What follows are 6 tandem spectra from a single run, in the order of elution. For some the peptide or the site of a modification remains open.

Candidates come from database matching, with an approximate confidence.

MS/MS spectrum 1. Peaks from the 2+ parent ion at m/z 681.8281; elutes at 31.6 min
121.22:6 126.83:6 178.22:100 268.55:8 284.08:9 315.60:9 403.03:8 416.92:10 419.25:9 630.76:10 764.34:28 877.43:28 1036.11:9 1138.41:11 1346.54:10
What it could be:
  ADGK[+114.0429]ISEQSDAK 0.60
Ions assigned: 764.34 y7 | 877.43 y8

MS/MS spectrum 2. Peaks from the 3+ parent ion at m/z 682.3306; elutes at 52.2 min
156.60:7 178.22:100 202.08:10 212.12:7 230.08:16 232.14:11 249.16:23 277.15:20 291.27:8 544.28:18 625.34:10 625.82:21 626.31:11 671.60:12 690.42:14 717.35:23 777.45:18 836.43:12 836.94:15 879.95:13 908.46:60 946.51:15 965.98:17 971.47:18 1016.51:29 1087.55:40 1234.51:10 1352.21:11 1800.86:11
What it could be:
  NDGSAERPYFMSSTLK[+114.0429]K 0.70
  NDGSAERPYFMSSTLKK[+114.0429] 0.15
These differ only in where the modification sits.
Ions assigned (best match): 690.42 y5 | 777.45 y6 | 836.43 y13++ | 879.95 y14++ | 908.46 y15++ | 965.98 y16++ | 230.08 b2 | 202.08 a2

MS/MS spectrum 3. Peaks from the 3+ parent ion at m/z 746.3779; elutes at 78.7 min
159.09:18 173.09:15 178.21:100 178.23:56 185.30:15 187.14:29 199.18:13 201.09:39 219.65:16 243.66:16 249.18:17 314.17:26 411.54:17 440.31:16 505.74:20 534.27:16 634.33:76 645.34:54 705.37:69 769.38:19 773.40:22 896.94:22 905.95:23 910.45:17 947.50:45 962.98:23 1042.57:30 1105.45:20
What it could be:
  EALLGDTGTGDFLK[+114.0429]APQSFR 0.90
Precursor mass error: -0.2 ppm
Ions assigned: 634.33 y5 | 705.37 y6 | 947.50 y7 | 769.38 y13++ | 905.95 y16++ | 201.09 b2 | 314.17 b3 | 1042.57 y8-H2O | 896.94 y16-H2O++ | 173.09 a2

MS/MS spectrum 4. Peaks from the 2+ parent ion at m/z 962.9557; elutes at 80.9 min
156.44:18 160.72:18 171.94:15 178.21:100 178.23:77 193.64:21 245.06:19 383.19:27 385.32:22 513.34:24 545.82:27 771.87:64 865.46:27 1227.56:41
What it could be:
  [-17.0265]-QGLTPFAC[+57.0215]AMTFK[+114.0429]NNK 0.55
  [-17.0265]-QGLTPFAC[+57.0215]AMTFKNNK[+114.0429] 0.05
These differ only in where the modification sits.
Ions assigned (best match): 865.46 y6 | 1227.56 y9 | 771.87 y12++ | 383.19 b4

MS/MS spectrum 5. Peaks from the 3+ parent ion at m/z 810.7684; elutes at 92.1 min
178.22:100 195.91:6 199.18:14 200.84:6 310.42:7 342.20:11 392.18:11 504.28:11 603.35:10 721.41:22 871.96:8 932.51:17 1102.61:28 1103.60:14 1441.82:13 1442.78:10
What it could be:
  LLDYLQENPK[+114.0429]GLDTLVESIR 0.90
Precursor mass error: +1.3 ppm
Ions assigned: 504.28 y4 | 603.35 y5 | 932.51 y8 | 1102.61 y10 | 1441.82 y12 | 721.41 y12++ | 342.20 b3 | 199.18 a2 | 392.18 int LDY

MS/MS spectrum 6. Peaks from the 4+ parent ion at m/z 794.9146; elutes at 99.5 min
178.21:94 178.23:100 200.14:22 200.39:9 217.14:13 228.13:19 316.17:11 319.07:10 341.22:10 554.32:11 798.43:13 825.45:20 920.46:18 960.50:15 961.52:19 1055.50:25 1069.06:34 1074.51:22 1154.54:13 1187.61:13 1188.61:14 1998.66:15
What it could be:
  NIILEEGK[+114.0429]EILVGDVGQTVDDPYATFVK 0.60
Ions assigned: 825.45 y7 | 1055.50 y9 | 228.13 b2 | 341.22 b3 | 961.52 b17++ | 200.14 a2

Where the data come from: Taxon: Homo sapiens. Conditions of this sample: strain: HEK293T; material: cells; genotype: mysterin RZ finger mutant (H4509A) overexpression; extract: K-ε-GG ubiquitin remnant peptide enrichment. Digestion of the proteins employed trypsin. Instrument: Orbitrap Fusion Lumos (fragmentation by HCD).